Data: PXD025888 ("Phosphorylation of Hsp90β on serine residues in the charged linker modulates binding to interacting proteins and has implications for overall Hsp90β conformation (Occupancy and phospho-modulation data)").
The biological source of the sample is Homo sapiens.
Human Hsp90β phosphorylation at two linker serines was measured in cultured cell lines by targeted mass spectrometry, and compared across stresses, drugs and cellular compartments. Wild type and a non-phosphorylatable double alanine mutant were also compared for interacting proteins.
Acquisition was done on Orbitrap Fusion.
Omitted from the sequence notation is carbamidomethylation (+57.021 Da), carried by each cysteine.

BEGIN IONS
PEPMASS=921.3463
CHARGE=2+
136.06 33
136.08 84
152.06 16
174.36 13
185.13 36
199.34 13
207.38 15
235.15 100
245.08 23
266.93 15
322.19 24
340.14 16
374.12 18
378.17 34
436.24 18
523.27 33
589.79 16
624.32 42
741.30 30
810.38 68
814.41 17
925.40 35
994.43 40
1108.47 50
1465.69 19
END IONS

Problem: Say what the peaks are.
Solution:
- y1, 185.13
- y2, 322.19
- y3, 436.24
- y4, 523.27
- y5, 624.32
- y7, 810.38
- y8, 925.40
- b3, 378.17
- y9-98, 994.43
- y10-98, 1108.47
- y13-98(2+), 741.30
- a2, 235.15
- int. DE, 245.08
- int. DEE, 374.12
- imm. Y, 136.08

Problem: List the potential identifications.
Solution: YVDEENS[+79.9663]DGETSNHR[+10.0083] - 99%

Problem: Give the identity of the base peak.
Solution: m/z 235.15: a2, the first 2 residues (YV), charge 1+, minus CO.

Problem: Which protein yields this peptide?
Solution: Protein KRI1 homolog (KRI1, Q8N9T8), residues 130 to 144.